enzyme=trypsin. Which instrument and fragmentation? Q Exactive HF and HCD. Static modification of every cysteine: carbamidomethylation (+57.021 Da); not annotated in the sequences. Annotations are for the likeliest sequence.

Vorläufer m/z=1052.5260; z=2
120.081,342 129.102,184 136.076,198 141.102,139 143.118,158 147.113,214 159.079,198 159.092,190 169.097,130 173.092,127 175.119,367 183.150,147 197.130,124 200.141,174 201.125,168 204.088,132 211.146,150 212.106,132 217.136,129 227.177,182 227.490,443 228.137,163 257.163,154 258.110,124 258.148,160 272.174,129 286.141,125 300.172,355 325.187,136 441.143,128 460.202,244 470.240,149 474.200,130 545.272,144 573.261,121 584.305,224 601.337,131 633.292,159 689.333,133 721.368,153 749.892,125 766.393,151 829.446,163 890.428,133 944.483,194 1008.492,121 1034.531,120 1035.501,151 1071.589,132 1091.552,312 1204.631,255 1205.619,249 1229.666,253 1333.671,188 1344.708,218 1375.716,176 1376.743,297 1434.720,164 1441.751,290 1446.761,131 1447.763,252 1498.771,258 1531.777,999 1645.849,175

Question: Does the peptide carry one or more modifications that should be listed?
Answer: No.

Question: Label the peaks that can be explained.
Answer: y1 (175.119), y5 (601.337), y7 (829.446), y8 (944.483), y9 (1091.552), y10 (1204.631), y11 (1333.671), y12 (1434.720), y13 (1531.777), y13 2+ (766.393), b6 (573.261), y5-NH3 (584.305), a2 (129.102), a6 (545.272), int(EVG) (286.141), imm. F (120.081)

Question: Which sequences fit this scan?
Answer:
* VGDGPFPTELFDEVGQQIR (confidence 0.99)

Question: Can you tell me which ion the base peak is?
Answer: m/z 1531.777 is labelled y13, which refers to the last 13 residues (PTELFDEVGQQIR), charge 1+.

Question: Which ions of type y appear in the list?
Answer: y1, y5, y7, y8, y9, y10, y11, y12 and y13.

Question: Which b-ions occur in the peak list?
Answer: b6.

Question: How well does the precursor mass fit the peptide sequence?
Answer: The theoretical m/z is 1052.5209, which gives an error of +4.8 ppm.